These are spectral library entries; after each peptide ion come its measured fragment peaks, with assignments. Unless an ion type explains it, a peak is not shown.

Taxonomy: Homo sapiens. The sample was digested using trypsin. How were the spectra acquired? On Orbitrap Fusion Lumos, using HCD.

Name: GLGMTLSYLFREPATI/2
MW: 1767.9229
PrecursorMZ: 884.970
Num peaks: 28
143.118 227 a2
171.113 129 b2
215.139 209 y2-H2O
228.134 678 b3
233.149 330 y2
270.144 135 int(PAT)
272.106 143 int(GMT-H2O)
290.116 125 int(GMT)
383.228 107 y4-H2O
401.239 193 y4
432.227 90 a5
442.211 136 b5-H2O
460.222 180 b5
545.311 82 a6
573.304 82 b6
686.382 464 y6
833.450 606 y7
918.468 82 b9-H2O
946.534 575 y8
947.537 624 y8 iso1
1109.597 436 y9
1178.616 95 y10-H2O
1179.621 121 y10-H2O iso1
1196.628 999 y10
1309.712 427 y11
1340.702 96 a12
1368.695 148 b12
1410.759 302 y12
Confidence: almost certain, 99%

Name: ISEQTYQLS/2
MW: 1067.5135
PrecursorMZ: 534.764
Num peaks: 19
102.055 179 Imm-E
106.050 482 y1
136.076 999 Imm-Y
173.128 429 a2
201.123 493 b2
219.134 687 y2
312.155 227 b3-H2O
329.181 230 y3-H2O
345.140 285 int(SEQ)
347.192 169 y3
393.176 254 int(QTY)
458.224 200 b4
541.261 417 b5-H2O
559.271 462 b5
704.324 428 b6-H2O
722.334 367 b6
739.361 247 y6
832.382 390 b7-H2O
850.393 513 b7
Confidence: almost certain, 99%

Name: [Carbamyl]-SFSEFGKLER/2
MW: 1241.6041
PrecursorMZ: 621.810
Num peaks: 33
120.081 621 Imm-F
175.119 262 y1
199.071 62 int(SE-H2O)
207.113 301 int(FS-CO)
217.082 85 int(SE)
235.107 143 int(FS)
260.103 366 b2-H2O
278.113 85 b2
304.161 99 y2
337.151 46 a3
347.135 223 b3-H2O
365.145 106 b3
375.219 150 y6(2+)
417.245 159 y3
430.734 79 y7-H2O(2+)
439.740 101 y7(2+)
474.250 55 y8-H2O(2+)
476.177 190 b4-H2O
483.256 482 y8(2+)
494.188 47 b4
545.340 92 y4
547.784 60 y9-H2O(2+)
556.790 485 y9(2+)
602.361 650 y5
612.803 104 parent-H2O(2+)
613.295 586 parent-NH3(2+)
732.408 87 y6-NH3
749.429 920 y6
860.464 77 y7-H2O
878.472 487 y7
947.494 66 y8-H2O
965.503 999 y8
1112.570 106 y9
Confidence: highly likely, 90%